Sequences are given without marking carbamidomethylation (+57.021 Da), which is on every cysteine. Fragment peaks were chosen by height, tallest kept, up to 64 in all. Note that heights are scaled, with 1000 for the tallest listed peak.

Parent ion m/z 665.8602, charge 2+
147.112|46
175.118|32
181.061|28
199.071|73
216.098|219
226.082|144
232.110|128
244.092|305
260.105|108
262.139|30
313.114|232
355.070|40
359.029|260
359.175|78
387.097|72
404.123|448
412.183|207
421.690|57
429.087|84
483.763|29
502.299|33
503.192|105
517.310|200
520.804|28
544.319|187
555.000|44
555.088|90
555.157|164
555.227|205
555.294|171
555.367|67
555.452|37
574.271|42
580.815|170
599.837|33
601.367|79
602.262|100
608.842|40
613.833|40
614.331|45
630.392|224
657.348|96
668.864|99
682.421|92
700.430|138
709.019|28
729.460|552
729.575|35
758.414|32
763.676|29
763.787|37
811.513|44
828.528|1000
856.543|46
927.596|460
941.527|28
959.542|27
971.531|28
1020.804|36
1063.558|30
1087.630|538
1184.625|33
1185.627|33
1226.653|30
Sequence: NECVVVIRVDK (confidence 99%)
Mods: only the fixed ones; Chemical formula: C56H99N17O18S; Calculated monoisotopic mass: 1329.7075 Da; Precursor mass error: -1.2 ppm; Matched intensity: 62%; Species: Homo sapiens; Precursor neutral mass: 1329.706 Da
Explained peaks:
147.112 → y(1)
216.098 → a(2)
226.082 → b(2)-18
232.110 → int CV-28
244.092 → b(2)
260.105 → int CV
262.139 → y(2)
359.175 → int CVV
387.097 → b(3)-17
404.123 → b(3)
503.192 → b(4)
517.310 → y(4)
544.319 → y(9)^2
599.837 → y(10)-18^2
602.262 → b(5)
608.842 → y(10)^2
630.392 → y(5)
657.348 → prec-17^2
729.460 → y(6)
828.528 → y(7)
927.596 → y(8)
1087.630 → y(9)

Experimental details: This one is from Homo sapiens. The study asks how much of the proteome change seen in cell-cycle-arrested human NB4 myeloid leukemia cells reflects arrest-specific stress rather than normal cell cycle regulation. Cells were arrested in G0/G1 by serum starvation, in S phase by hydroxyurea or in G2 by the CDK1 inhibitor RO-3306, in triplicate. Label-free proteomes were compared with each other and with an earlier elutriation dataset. Recorded for this sample: strain: NB4; material: cells; medium: RPMI-1640; method: label-free nanoLC-MS/MS, Q Exactive, Top10 HCD. Protein digestion was performed with trypsin. The method of fragmentation was HCD.